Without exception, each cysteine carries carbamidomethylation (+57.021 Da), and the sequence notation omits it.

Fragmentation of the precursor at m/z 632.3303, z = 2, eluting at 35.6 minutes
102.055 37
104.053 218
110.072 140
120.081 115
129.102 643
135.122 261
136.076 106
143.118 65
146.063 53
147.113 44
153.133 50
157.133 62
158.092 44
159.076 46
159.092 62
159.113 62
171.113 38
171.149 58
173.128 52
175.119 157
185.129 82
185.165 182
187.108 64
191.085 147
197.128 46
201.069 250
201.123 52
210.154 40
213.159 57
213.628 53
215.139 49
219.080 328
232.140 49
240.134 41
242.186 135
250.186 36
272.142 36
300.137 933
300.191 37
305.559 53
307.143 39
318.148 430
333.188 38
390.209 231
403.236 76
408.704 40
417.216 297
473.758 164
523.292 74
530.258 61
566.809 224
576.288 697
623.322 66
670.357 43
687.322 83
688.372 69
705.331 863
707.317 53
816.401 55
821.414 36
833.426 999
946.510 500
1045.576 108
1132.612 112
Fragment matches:
175.119 → y1
232.140 → y2
333.188 → y3
390.209 → y4
576.288 → y5
705.331 → y6
833.426 → y7
417.216 → y7^2
946.510 → y8
473.758 → y8^2
1045.576 → y9
523.292 → y9^2
1132.612 → y10
566.809 → y10^2
219.080 → b2
318.148 → b3
688.372 → b6
158.092 → y1-NH3
687.322 → y6-H2O
816.401 → y7-NH3
408.704 → y7-NH3^2
201.069 → b2-H2O
300.137 → b3-H2O
670.357 → b6-H2O
191.085 → a2
623.322 → precursor-H2O^2
159.076 → int(GT)
159.113 → int(SV-CO)
185.165 → int(VI-CO)
187.108 → int(SV)
213.159 → int(VI)
242.186 → int(IK)
300.191 → int(SVI)
102.055 → imm. E
104.053 → imm. M
159.092 → imm. W
Matches:
1. MSVIKEWGTGR - high
Modifications: none | Monoisotopic mass: 1262.6441 Da | Cleavages seen: 10 of 10 | Protein match: Sarcoplasmic/endoplasmic reticulum calcium ATPase 1 (Atp2a1, Q8R429) | Protein positions: 546-556 | Taxon: Mus musculus | Observed mass: 1262.646 Da | Cleavage: one end was not made by the enzyme

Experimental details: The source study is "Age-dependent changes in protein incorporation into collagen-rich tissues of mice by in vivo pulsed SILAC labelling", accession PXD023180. Species: Mus musculus. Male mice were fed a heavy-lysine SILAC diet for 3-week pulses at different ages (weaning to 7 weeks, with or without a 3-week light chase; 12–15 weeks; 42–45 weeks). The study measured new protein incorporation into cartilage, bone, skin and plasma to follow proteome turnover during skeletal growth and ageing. Conditions of this sample: treatment: pulsed SILAC heavy lysine diet. The proteins underwent trypsin digestion. Tandem mass spectra were obtained by HCD.